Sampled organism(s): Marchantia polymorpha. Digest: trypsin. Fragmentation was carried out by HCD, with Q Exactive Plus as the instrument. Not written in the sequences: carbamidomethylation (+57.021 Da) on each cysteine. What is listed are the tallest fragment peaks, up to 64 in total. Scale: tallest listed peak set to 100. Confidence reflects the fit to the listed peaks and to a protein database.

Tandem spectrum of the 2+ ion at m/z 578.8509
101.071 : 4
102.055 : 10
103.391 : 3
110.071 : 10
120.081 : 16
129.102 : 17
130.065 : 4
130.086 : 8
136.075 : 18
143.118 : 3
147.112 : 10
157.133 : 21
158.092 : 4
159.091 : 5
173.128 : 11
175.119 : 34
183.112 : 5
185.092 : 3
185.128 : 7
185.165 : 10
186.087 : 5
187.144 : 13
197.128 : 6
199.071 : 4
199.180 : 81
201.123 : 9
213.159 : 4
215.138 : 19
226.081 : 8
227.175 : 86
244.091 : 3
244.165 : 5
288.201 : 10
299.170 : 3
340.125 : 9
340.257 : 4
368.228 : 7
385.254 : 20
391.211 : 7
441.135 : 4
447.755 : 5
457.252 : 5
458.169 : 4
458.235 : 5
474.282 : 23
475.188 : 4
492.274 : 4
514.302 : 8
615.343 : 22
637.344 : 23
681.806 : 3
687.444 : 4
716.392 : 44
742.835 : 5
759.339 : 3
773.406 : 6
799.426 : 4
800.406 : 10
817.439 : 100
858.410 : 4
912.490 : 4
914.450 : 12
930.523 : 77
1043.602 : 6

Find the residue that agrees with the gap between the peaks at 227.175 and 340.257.
The interval measures 113.082 and matches leucine or isoleucine (L/I), residue mass 113.084.

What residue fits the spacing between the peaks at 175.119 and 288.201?
The interval measures 113.082 and matches leucine or isoleucine (L/I), residue mass 113.084.

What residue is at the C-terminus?
R = arginine.

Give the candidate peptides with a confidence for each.
LLITTTEPIR
Estimated confidence: 99%
Close rivals: n/a

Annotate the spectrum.
175.119 y1 +R | 288.201 y2 +I | 385.254 y3 +P | 514.302 y4 +E | 615.343 y5 +T | 716.392 y6 +T | 817.439 y7 +T | 930.523 y8 +I | 1043.602 y9 +L | 227.175 b2 +LL | 340.257 b3 +I | 158.092 y1-NH3 | 368.228 y3-NH3 | 299.170 y5-H2O²⁺ | 799.426 y7-H2O | 800.406 y7-NH3 | 457.252 y8-NH3²⁺ | 199.180 a2 | 187.144 IT-CO internal | 197.128 IT-H2O internal | 215.138 IT internal | 102.055 imm. E

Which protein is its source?
Malectin-like domain-containing protein (AXG93_1962s1620, A0A176WG82), residues 278 to 287.

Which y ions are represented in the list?
y1, y2, y3, y4, y5, y6, y7, y8 and y9.

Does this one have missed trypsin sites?
Count: 0.

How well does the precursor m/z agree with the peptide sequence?
Calc. m/z 578.8504, error +0.8 ppm.